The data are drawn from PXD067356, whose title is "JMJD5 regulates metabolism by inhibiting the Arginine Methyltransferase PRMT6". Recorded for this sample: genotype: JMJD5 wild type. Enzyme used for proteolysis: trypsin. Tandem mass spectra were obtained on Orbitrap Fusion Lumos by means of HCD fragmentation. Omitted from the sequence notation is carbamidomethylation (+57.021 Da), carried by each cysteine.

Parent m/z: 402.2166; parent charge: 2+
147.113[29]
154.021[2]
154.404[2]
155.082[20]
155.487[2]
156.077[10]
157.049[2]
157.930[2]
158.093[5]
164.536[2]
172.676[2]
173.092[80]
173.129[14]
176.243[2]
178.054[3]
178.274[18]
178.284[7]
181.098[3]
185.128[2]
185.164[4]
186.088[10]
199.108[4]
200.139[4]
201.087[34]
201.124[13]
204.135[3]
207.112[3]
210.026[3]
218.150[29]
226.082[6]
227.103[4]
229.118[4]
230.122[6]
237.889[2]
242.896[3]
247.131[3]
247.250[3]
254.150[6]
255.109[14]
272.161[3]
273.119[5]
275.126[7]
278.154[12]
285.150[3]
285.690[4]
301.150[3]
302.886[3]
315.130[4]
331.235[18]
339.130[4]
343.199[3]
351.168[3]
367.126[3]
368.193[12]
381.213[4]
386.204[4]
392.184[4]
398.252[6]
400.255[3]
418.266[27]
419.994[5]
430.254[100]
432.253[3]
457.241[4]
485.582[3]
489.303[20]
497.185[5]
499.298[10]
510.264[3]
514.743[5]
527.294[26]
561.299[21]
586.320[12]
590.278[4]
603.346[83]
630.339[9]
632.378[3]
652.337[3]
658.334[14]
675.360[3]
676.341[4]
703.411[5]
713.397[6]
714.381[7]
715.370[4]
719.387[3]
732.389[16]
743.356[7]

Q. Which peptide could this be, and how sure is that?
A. AENASLAK (almost certain, 99%)

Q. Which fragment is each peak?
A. y1 (147.113); int. NA-CO (158.093); a2 (173.092); int. LA (185.128); int. NA (186.088); y2-H2O (200.139); b2 (201.087); y2-NH3 (201.124); y2 (218.150); int. ASL-H2O (254.150); int. NAS-H2O (255.109); int. ASL (272.161); int. NAS (273.119); b3 (315.130); y3 (331.235); int. ASLA (343.199); int. NASL (386.204); y4-H2O (400.255); y4 (418.266); y5 (489.303); y6-NH3 (586.320); y6 (603.346); y7-H2O (714.381); y7-NH3 (715.370); y7 (732.389)

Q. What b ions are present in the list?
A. b2 and b3.